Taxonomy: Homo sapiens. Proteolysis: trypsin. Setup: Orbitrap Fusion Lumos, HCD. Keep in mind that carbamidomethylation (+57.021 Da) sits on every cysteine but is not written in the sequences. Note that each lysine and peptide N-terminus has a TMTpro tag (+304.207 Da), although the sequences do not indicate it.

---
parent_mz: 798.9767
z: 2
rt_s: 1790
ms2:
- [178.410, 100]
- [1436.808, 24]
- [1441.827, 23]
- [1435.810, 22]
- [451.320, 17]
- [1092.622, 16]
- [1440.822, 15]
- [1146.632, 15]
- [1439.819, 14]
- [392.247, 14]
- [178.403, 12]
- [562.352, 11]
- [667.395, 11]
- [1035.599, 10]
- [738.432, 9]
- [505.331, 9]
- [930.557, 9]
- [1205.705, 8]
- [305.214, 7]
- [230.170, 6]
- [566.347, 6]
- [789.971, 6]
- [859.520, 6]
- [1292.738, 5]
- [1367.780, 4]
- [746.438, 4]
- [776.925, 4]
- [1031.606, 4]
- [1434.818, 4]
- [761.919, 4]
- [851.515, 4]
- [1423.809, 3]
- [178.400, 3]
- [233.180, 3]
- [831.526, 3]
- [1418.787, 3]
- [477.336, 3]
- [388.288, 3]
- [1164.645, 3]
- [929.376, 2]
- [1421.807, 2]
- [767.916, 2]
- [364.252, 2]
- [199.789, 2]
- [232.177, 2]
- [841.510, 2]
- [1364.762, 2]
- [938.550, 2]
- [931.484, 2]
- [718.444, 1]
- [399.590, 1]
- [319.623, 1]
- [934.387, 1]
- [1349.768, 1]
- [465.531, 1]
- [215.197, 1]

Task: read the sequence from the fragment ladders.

The precursor ion at m/z 798.9767 carries charge 2+, so its neutral mass is 1595.939 Da.

The y series is read from the C-terminus and starts from water plus a proton (19.018):
y1 451.320: +432.302 = K(+304.21)
y2 566.347: +115.027 = D
y3 667.395: +101.048 = T
y4 738.432: +71.037 = A
y5 851.515: +113.083 = L/I
y6 938.550: +87.035 = S
y7 1035.599: +97.049 = P
y8 1092.622: +57.023 = G
y9 1205.705: +113.083 = L/I
What is left from the last y ion to MH+: 391.24 = S with the terminal +304.21

We read the b series from the N-terminus, starting from a proton (1.007):
b1 392.247: +391.240 = S with the terminal +304.21
b2 505.331: +113.084 = L/I
b3 562.352: +57.021 = G
b5 746.438: +184.086 = a gap that may be P + S (this step gives no order)
b6 859.520: +113.082 = L/I
b7 930.557: +71.037 = A
b8 1031.606: +101.049 = T
b9 1146.632: +115.026 = D
Mass difference, last b ion to MH+ minus H2O: 432.30 = K(+304.21)

The peptide assignment is SLGPSLATDK, for which the calculated mass is 1595.938 Da. The ladders do not distinguish L from I.

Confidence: almost certain
Marked peaks: 451.320: y1, 566.347: y2, 667.395: y3, 738.432: y4, 851.515: y5, 938.550: y6, 1035.599: y7, 1092.622: y8, 1205.705: y9, 392.247: b1, 505.331: b2, 562.352: b3, 746.438: b5, 859.520: b6, 930.557: b7, 1031.606: b8, 1146.632: b9, 841.510: b6-H2O, 364.252: a1, 477.336: a2, 718.444: a5, 831.526: a6, 789.971: prec-H2O(2+), 305.214: tag ion